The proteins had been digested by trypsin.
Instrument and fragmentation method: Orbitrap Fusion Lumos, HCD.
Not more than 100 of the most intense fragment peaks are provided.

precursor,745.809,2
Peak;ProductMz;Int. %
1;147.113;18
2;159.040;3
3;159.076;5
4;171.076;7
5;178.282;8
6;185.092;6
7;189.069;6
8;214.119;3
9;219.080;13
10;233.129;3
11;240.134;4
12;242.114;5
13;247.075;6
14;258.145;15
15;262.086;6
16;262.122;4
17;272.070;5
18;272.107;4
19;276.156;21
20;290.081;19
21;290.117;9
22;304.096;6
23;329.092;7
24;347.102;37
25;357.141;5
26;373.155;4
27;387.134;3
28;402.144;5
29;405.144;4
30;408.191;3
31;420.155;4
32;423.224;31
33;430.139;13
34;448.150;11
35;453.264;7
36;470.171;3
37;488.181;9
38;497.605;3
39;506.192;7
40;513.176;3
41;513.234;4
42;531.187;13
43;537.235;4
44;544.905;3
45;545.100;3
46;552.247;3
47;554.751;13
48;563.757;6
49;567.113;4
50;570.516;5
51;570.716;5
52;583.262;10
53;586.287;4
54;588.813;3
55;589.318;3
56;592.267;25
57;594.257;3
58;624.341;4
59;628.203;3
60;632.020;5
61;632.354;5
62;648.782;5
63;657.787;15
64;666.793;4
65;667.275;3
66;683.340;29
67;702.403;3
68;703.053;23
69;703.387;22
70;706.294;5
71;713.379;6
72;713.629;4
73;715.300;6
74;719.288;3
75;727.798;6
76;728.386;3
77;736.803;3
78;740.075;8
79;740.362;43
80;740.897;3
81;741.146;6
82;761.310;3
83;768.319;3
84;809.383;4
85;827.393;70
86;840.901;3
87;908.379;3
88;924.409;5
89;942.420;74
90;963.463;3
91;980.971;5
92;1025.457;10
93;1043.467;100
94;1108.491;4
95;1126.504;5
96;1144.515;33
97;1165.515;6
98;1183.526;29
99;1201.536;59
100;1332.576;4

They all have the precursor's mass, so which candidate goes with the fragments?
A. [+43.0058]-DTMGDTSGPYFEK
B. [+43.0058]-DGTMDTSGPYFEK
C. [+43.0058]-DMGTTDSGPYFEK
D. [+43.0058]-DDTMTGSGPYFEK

C, [+43.0058]-DMGTTDSGPYFEK.

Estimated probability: 0.85
Annotated peaks:
147.11  y1
159.04  b1
159.08  internal-GT
189.07  internal-MG
242.11  internal-SGP
258.15  y2-18
262.09  a2
272.07  b2-18
272.11  internal-MGT-18
276.16  y2
290.08  b2
290.12  internal-MGT
329.09  b3-18
347.10  b3
357.14  internal-DSGP
408.19  internal-PYF
420.16  a4
423.22  y3
430.14  b4-18
448.15  b4
513.23  y9-18(2+)
531.19  b5-18
537.24  internal-PYFE
563.76  y10-18(2+)
586.29  y4
592.27  y11-18(2+)
657.79  y12-18(2+)
666.79  y12(2+)
683.34  y5
736.80  precursor-18(2+)
740.36  y6
809.38  y7-18
827.39  y7
924.41  y8-18
942.42  y8
1025.46  y9-18
1043.47  y9
1126.50  y10-18
1144.52  y10
1183.53  y11-18
1201.54  y11
1332.58  y12